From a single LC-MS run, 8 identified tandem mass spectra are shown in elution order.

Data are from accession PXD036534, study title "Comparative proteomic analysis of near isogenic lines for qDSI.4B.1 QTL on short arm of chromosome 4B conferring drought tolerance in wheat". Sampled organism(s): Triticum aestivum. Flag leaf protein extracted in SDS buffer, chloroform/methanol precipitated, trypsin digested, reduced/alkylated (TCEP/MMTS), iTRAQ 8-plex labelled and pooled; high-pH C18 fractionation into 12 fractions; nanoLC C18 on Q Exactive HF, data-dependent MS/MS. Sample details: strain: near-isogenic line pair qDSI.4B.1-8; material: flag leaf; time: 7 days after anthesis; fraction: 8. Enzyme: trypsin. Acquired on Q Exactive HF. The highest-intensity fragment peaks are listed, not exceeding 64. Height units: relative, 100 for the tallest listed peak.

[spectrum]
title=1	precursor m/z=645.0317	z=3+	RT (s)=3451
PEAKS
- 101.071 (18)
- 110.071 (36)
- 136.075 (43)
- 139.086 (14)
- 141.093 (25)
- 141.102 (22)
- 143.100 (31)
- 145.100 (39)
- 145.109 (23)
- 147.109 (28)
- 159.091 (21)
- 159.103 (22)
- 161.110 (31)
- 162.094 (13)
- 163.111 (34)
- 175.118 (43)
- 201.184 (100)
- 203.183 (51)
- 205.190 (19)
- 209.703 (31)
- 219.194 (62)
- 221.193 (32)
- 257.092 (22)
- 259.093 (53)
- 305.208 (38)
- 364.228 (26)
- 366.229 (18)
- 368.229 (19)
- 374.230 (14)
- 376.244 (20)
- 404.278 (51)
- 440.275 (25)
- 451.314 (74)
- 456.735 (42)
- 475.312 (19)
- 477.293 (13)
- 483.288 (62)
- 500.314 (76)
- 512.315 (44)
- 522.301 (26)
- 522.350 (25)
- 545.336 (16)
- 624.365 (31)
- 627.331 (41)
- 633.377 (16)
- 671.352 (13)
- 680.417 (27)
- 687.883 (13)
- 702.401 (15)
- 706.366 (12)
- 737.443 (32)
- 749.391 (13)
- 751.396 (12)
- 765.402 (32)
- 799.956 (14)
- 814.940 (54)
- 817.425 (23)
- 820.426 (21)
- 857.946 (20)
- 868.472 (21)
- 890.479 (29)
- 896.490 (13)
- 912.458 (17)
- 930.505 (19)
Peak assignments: {"whole tag": 305.208, "b1": 404.278, "y1": 451.314, "b2": 475.312, "y7++": 522.301, "y2": 522.350, "y4": 680.417, "y13++": 765.402, "y5": 817.425, "b7": 890.479, "y6": 930.505}
Sequences that fit:
1. (itraq8)-VAAASADILDSAAK(itraq8) with a sodium ion in place of a proton (+21.982 Da) (unlocalised) (90%)

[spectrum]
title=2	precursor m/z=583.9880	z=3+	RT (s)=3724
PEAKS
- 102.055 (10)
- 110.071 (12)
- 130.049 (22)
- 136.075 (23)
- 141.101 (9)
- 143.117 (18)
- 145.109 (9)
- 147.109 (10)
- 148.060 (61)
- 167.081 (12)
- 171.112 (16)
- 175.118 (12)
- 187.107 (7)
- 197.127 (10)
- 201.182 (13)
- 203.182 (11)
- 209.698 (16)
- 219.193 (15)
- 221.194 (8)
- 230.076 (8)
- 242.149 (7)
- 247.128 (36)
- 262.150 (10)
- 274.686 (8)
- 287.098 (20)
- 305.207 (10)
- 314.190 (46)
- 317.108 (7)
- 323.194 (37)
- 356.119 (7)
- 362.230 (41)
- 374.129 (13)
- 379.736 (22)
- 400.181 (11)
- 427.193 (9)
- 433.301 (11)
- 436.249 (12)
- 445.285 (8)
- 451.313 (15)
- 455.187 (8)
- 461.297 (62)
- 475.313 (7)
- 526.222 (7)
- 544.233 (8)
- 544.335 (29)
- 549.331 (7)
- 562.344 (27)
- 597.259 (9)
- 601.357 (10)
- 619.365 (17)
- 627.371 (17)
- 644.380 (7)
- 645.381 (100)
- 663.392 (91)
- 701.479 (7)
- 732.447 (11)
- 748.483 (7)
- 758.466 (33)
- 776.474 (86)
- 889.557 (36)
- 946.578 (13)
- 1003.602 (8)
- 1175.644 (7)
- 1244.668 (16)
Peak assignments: {"immonium E": 102.055, "y1-H2O": 130.049, "int. IG-CO": 143.117, "y1": 148.060, "int. IG": 171.112, "int. SV": 187.107, "int. GGD": 230.076, "int. VAA": 242.149, "y2": 247.128, "int. GGGD": 287.098, "whole tag": 305.207, "int. GGDS": 317.108, "b1": 362.230, "a2": 433.301, "b2": 461.297, "b3-H2O": 544.335, "b3": 562.344, "b4-H2O": 645.381, "b4": 663.392, "a5": 748.483, "b5-H2O": 758.466, "b5": 776.474, "b6": 889.557, "b7": 946.578, "b8": 1003.602, "b10": 1175.644, "b11-H2O": 1244.668}
Sequences that fit:
1. (itraq8)-GVTTIIGGGDSVAAVE (99%)
Calculated mass: 1748.9463 Da
Mass error: -2.4 ppm
Backbone bonds with an ion: 11 of 15

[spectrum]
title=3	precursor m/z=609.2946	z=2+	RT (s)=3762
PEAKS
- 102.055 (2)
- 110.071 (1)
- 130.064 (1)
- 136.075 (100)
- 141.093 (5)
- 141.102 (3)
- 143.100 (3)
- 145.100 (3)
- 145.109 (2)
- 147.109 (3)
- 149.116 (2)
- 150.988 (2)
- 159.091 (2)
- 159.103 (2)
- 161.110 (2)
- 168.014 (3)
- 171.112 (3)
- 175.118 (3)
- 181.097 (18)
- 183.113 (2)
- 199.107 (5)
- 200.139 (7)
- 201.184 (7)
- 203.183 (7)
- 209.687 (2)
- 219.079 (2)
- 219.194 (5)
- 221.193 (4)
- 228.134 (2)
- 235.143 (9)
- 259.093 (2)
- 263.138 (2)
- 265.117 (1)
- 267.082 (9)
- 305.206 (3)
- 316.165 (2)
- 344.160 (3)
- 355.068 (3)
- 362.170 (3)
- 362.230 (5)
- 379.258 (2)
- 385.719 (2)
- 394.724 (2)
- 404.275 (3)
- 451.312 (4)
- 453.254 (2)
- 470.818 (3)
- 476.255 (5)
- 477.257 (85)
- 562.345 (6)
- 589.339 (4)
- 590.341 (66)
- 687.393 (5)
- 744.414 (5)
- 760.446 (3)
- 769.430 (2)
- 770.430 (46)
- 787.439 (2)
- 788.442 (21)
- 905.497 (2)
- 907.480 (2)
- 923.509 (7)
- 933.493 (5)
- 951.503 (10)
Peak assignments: {"immonium Y": 136.075, "y1": 168.014, "int. PT-CO": 171.112, "int. PT-H2O": 181.097, "int. PT": 199.107, "int. YV-CO": 235.143, "int. YV": 263.138, "int. TY": 265.117, "y2": 267.082, "int. PTY-H2O": 344.160, "int. PTY": 362.170, "b1": 362.230, "b2": 477.257, "a3": 562.345, "b3": 590.341, "b4": 687.393, "a5": 760.446, "b5-H2O": 770.430, "b5": 788.442, "a6": 923.509, "b6-H2O": 933.493, "b6": 951.503}
Sequences that fit:
1. (itraq8)-GDIPTYVC(mmts) (99%)
Calculated mass: 1216.5775 Da
Mass error: -2.3 ppm
Backbone bonds with an ion: 7 of 7

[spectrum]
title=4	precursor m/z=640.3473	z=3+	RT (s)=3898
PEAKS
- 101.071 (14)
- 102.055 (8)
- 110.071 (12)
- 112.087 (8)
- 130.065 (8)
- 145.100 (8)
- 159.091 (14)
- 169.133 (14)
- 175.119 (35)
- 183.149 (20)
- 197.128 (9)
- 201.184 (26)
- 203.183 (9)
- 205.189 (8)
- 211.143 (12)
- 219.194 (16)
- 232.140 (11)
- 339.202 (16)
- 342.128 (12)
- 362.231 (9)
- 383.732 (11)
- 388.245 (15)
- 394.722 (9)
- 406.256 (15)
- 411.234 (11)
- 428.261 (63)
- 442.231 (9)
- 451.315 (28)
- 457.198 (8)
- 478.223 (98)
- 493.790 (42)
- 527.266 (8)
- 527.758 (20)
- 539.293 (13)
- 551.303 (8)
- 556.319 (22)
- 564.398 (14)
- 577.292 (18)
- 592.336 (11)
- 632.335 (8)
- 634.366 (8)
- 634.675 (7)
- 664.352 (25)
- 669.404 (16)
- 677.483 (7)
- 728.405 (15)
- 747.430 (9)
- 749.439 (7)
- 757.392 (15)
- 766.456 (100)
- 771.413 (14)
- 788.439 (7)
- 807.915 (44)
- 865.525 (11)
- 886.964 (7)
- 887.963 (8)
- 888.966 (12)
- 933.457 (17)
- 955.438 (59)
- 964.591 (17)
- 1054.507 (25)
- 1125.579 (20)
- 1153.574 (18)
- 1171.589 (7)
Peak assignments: {"immonium Q": 101.071, "immonium E": 102.055, "immonium R-NH3": 112.087, "immonium W": 159.091, "int. VP-CO": 169.133, "y1": 175.119, "int. PL-CO": 183.149, "int. VP": 197.128, "int. PL": 211.143, "y2": 232.140, "int. PLQ": 339.202, "y7++": 383.732, "b1": 406.256, "y4-NH3": 411.234, "y4": 428.261, "y5-NH3": 539.293, "y10++": 551.303, "y5": 556.319, "b2": 592.336, "p-NH3+++": 634.675, "y12++": 664.352, "y6": 669.404, "y13++": 757.392, "y7": 766.456, "y8": 865.525, "b5": 955.438, "y9": 964.591, "b6": 1054.507, "a7": 1125.579, "b7": 1153.574}
Sequences that fit:
1. (itraq8)-TWPEDVVPLQPVGR with a sodium ion in place of a proton (+21.982 Da); the site is not settled (90%)

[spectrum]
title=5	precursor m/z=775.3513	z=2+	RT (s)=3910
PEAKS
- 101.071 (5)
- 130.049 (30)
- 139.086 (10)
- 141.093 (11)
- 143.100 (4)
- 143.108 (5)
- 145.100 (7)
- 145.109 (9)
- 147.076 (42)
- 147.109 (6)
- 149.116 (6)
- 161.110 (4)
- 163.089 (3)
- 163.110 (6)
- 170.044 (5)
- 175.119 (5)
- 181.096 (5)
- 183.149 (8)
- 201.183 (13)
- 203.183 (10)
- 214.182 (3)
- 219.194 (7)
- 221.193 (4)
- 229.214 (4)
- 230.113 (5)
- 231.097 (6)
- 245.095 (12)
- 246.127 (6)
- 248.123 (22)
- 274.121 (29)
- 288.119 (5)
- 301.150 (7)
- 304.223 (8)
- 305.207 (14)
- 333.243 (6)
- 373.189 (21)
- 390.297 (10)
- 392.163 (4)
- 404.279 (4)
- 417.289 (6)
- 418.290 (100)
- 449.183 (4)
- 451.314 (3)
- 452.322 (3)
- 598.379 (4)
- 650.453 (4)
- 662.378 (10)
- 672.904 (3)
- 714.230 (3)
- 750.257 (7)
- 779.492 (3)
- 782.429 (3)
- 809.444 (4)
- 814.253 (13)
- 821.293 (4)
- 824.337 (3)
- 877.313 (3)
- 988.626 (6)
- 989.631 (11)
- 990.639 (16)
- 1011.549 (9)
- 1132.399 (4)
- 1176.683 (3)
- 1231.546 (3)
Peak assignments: {"immonium Q": 101.071, "y1-NH3": 130.049, "y1": 147.076, "y2-H2O": 230.113, "y2-NH3": 231.097, "int. PM(ox)": 245.095, "y2": 248.123, "y3-H2O": 301.150, "whole tag": 305.207, "a1": 390.297, "b1": 418.290, "int. PM(ox)FG": 449.183, "b3-CH4SO": 598.379, "b3": 662.378, "b4": 809.444, "y10": 1132.399, "b8": 1231.546}
Sequences that fit:
1. (itraq8)-LPM(ox)FGC(mmts)TDATQ (98%)
Calculated mass: 1548.6929 Da
Mass error: -3.1 ppm
Backbone bonds with an ion: 6 of 10

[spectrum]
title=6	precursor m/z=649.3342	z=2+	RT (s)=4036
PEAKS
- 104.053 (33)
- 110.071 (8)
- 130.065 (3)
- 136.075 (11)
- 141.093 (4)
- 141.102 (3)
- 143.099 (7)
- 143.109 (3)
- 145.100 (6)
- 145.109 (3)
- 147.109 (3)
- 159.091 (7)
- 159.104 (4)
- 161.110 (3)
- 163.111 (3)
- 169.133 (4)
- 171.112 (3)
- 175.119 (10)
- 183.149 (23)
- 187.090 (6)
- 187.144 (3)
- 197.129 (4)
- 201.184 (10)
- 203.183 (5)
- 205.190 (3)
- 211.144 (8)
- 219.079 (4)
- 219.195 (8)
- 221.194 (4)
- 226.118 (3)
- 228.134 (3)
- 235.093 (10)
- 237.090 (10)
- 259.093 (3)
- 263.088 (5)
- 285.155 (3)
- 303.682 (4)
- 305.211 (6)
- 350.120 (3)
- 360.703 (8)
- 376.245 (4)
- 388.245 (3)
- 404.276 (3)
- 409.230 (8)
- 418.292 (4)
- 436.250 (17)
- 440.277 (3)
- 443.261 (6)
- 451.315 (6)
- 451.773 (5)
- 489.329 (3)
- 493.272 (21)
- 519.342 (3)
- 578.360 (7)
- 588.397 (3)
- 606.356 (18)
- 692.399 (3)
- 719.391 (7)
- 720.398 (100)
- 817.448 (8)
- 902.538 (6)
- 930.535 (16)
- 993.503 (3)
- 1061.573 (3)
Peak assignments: {"immonium M": 104.053, "int. GI": 171.112, "int. PI-CO": 183.149, "int. PI": 211.144, "y2-H2O": 219.079, "int. IN": 228.134, "int. MM-CO": 235.093, "y2": 237.090, "int. MM": 263.088, "int. GIN": 285.155, "whole tag": 305.211, "y3-H2O": 350.120, "b1": 436.250, "b2": 493.272, "a3": 578.360, "b3": 606.356, "a4": 692.399, "b4": 720.398, "b5": 817.448, "a6": 902.538, "b6": 930.535, "b7": 1061.573}
Sequences that fit:
1. (itraq8)-MGINPIMMS (99%)
Calculated mass: 1296.6547 Da
Mass error: -0.6 ppm
Backbone bonds with an ion: 7 of 8

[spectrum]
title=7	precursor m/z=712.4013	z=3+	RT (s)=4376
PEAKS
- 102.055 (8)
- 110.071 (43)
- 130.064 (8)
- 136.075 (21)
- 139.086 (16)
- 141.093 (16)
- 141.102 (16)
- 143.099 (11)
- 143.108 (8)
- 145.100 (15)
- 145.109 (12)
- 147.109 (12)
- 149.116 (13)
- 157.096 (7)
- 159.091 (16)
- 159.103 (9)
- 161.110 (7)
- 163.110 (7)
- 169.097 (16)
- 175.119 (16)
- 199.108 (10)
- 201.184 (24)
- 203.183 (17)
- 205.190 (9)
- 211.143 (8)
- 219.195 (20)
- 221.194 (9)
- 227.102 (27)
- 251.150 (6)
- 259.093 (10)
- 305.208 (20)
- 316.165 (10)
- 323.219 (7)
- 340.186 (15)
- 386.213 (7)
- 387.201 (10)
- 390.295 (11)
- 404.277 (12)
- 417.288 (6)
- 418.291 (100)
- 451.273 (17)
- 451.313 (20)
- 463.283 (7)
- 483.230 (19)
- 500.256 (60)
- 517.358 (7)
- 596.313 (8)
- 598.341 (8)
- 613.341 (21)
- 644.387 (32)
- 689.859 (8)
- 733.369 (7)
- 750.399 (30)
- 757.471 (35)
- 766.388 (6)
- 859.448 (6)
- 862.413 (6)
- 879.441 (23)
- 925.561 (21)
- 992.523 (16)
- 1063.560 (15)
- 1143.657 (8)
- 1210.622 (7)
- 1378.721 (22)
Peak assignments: {"immonium E": 102.055, "immonium H": 110.071, "int. PA-CO": 141.102, "int. PA": 169.097, "int. PE-CO": 199.108, "int. LP": 211.143, "int. PE": 227.102, "int. HL": 251.150, "int. PAF": 316.165, "int. PEL": 340.186, "int. PAFA": 387.201, "a1": 390.295, "b1": 418.291, "y4-NH3": 483.230, "y4": 500.256, "y5-NH3": 596.313, "y5": 613.341, "b3": 644.387, "y12++": 689.859, "y6-NH3": 733.369, "y6": 750.399, "b4": 757.471, "y15++": 859.448, "y7-NH3": 862.413, "y7": 879.441, "b6": 925.561, "y8": 992.523, "y9": 1063.560, "b8": 1143.657, "y10": 1210.622, "y12": 1378.721}
Sequences that fit:
1. (itraq8)-LPELPAFALEHLPNRN (99%)
Calculated mass: 2134.1842 Da
Mass error: -1.0 ppm
Backbone bonds with an ion: 10 of 15

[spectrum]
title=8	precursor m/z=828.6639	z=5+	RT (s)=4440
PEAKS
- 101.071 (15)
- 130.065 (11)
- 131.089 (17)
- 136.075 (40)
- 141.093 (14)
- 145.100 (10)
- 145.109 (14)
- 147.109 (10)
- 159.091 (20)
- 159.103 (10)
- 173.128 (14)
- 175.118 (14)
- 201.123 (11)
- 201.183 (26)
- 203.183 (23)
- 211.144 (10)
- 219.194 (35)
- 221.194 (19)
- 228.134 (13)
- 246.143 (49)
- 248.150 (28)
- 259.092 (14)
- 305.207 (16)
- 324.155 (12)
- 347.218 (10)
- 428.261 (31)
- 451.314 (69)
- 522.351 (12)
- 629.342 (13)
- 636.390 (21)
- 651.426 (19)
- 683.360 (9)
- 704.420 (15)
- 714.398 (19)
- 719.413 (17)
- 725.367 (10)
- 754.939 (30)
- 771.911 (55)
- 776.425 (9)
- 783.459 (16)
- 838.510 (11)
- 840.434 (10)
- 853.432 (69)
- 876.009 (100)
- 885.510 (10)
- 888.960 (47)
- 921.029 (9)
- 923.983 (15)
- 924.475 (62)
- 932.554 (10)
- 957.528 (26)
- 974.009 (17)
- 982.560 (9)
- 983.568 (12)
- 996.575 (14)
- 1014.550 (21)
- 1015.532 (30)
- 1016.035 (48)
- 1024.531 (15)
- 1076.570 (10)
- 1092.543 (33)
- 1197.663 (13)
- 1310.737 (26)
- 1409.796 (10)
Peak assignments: {"immonium Q": 101.071, "immonium Y": 136.075, "int. VT-CO": 173.128, "int. VT": 201.123, "int. LP": 211.144, "int. VQ": 228.134, "int. EE": 259.092, "whole tag": 305.207, "y1": 451.314, "b5++": 629.342, "y3": 651.426, "b7++": 714.398, "b8++": 771.911, "b9++": 853.432, "y13++": 876.009, "b10++": 888.960, "b11++": 924.475, "y14++": 932.554, "b12++": 974.009, "y15++": 996.575, "b13-H2O++": 1015.532, "b13-NH3++": 1016.035, "b13++": 1024.531, "b24+++": 1076.570}
Sequences that fit:
1. (itraq8)-FEEK(itraq8)DGIDYAAVTVQLPGGERVPFLFTVK(itraq8) isolated at M+1 (99%)
Calculated mass: 4137.2918 Da
Backbone bonds with an ion: 14 of 28